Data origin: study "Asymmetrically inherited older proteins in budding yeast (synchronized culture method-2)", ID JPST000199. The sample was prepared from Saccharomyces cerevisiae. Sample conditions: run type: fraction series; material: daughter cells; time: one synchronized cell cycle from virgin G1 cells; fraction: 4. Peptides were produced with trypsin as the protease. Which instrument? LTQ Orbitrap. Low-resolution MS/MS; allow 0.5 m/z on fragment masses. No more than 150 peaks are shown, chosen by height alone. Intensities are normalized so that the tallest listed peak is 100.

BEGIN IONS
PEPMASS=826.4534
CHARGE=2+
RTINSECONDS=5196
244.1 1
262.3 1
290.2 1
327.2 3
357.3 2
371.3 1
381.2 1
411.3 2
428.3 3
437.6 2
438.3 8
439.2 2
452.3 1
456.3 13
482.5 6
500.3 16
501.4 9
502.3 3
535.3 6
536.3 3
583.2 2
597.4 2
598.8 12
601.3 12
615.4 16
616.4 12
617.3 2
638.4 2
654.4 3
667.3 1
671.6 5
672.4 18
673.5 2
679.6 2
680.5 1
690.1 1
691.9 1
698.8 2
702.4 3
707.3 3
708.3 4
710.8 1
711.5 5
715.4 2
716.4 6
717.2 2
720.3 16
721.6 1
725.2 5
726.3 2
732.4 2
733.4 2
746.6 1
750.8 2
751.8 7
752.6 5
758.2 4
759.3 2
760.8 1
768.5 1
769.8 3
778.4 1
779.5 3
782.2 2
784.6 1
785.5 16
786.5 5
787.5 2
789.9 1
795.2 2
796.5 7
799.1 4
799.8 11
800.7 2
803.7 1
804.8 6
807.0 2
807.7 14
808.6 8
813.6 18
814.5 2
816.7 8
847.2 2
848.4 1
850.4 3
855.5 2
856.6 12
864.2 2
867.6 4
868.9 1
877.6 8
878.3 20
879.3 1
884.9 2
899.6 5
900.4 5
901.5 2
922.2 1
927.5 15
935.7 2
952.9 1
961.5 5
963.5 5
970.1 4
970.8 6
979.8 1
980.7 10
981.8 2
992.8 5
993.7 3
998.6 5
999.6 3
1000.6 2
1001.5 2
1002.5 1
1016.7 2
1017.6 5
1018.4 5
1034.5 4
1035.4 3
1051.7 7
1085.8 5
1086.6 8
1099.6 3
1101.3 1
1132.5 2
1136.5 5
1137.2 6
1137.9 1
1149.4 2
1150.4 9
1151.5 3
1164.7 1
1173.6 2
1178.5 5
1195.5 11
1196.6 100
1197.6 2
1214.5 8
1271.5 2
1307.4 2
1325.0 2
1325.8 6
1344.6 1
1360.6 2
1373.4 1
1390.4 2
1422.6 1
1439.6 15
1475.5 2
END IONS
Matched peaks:
438.3  y4
601.3  y5
672.4  y6
785.5  y7
856.6  y8
927.5  y9
998.6  y10
500.3  y10++
1099.6  y11
1196.6  y12
598.8  y12++
1325.8  y13
1439.6  y14
720.3  y14++
327.2  b3
456.3  b4
796.5  b8
867.6  b9
980.7  b10
1051.7  b11
535.3  b5-H2O
707.3  b7-H2O
779.5  b8-NH3
850.4  b9-NH3
963.5  b10-NH3
428.3  a4
673.5  y6 isotope
786.5  y7 isotope
981.8  b10 isotope
999.6  y10 isotope
1197.6  y12 isotope
Peptide candidates:
1) IVNEPTAAAIAYGLDK[Label:13C(6)] [firm]
Formula: C68[13C]6H120N18O24; Monoisotopic mass: 1650.8924 Da; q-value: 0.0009; Taxon: Saccharomyces cerevisiae; Measured neutral mass: 1650.892 Da